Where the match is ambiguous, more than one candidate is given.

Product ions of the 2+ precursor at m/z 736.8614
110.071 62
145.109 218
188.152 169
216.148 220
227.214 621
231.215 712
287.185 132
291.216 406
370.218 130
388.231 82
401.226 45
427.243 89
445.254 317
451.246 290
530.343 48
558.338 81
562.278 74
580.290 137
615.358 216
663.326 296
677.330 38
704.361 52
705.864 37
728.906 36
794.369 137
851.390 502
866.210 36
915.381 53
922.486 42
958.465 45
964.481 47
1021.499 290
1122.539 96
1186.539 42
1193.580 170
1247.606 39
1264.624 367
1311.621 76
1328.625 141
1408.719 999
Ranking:
  [+144.1021]-AATGLGMM[+15.9949]EC[+57.0215]K[+144.1021] - 60%
  [+144.1021]-AATGLGM[+15.9949]MEC[+57.0215]K[+144.1021] - 40%
Protein's organism: Neisseria gonorrhoeae
Precursor neutral mass: 1471.708 Da
Labelled peaks for the leading candidate: 145.109 = whole tag, 188.152 = a1, 216.148 = b1, 287.185 = b2, 291.216 = y1, 370.218 = b3-H2O, 388.231 = b3, 427.243 = b4-H2O, 445.254 = b4, 451.246 = y2, 530.343 = a5, 558.338 = b5, 562.278 = y3-H2O, 580.290 = y3, 615.358 = b6, 663.326 = y4-CH4SO, 794.369 = y5-CH4SO, 851.390 = y6-CH4SO, 915.381 = y6, 1021.499 = y8-CH4SO, 1122.539 = y9-CH4SO, 1186.539 = y9, 1193.580 = y10-CH4SO

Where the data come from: The biological material was derived from Neisseria gonorrhoeae. Recorded for this sample: material: cells; medium: GC agar; time: 20 h growth; extract: whole-cell lysate, tryptic peptides; itraq channels: reference strain ATCC 49226 (114) and three cephalosporin-resistant clinical isolates (115, 116, 117). Protein digestion was performed with trypsin. MS/MS acquired on Q Exactive.